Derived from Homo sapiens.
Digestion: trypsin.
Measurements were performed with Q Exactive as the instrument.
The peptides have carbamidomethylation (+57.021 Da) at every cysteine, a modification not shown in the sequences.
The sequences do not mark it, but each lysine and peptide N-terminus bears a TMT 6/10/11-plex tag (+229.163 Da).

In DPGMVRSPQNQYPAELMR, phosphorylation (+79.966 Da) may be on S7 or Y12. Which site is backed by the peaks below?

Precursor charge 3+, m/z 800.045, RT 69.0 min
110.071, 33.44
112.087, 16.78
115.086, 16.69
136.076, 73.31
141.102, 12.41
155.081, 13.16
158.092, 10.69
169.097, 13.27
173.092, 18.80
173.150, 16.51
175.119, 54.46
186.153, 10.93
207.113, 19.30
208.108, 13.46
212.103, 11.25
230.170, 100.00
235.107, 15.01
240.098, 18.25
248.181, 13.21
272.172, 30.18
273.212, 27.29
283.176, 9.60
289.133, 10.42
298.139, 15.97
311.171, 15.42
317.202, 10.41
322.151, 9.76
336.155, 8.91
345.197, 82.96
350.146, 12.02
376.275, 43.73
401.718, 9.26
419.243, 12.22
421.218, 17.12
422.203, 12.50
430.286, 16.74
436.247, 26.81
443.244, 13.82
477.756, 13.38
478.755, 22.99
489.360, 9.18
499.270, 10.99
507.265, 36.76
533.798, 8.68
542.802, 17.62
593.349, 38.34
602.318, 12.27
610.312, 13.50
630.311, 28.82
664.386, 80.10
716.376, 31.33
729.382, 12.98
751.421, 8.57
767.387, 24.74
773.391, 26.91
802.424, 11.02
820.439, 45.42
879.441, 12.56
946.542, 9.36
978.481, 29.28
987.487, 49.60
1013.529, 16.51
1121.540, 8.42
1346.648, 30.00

The ions y7+ at 879.441, y9+ at 1121.540 and y11+ at 1346.648 fit S7 and not Y12. Site assignment: S7 (DPGMVRS(+79.97)PQNQYPAELMR).

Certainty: firm, 99%
Peak labels: y1+ (175.119); y3+ (419.243); y6+ (716.376); y7+ (879.441); y9+ (1121.540); y11+ (1346.648); b1+ (345.197); b3+ (499.270); b4+ (630.311); b5+ (729.382); b6++ (443.244); y1-NH3+ (158.092); y2-NH3+ (289.133); y17-H3PO4++ (978.481); b7-H3PO4++ (477.756); a1+ (317.202); a4+ (602.318); parent-H3PO4+++ (767.387); int PAE (298.139); Imm-R-NH3 (112.087); Imm-Y (136.076); tag ion (230.170)